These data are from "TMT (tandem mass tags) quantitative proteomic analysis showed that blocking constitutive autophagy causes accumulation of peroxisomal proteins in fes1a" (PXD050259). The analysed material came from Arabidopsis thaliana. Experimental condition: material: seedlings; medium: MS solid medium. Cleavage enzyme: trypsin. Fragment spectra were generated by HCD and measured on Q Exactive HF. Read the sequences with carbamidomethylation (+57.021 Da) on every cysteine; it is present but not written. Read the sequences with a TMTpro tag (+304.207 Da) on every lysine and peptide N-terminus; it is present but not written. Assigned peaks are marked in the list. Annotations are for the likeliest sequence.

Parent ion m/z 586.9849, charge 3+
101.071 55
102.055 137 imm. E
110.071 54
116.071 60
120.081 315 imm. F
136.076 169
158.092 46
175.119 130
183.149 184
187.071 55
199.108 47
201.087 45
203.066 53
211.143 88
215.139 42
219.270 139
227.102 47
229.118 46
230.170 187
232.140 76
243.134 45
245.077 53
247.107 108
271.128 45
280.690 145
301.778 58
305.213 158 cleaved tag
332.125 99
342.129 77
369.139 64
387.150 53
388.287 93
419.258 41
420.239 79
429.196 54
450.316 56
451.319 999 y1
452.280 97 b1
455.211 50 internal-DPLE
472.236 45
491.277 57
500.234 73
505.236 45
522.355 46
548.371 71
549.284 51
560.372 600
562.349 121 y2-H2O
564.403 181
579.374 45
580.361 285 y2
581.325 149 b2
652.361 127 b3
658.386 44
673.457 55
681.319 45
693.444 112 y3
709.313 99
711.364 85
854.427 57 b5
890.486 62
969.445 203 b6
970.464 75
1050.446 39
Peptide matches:
#1 FEASDDPLEK | 0.99
Modified residues: only the fixed ones
Chemical formula: C66[13C]14H125N13[15N]4O26
Calculated mass: 1757.9333 Da
Precursor mass error: -0.2 ppm
Backbone bonds with an ion: 8 of 9
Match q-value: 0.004
Source protein: ABC transporter G family member 11 (ABCG11, Q8RXN0)
Neutral mass: 1757.933 Da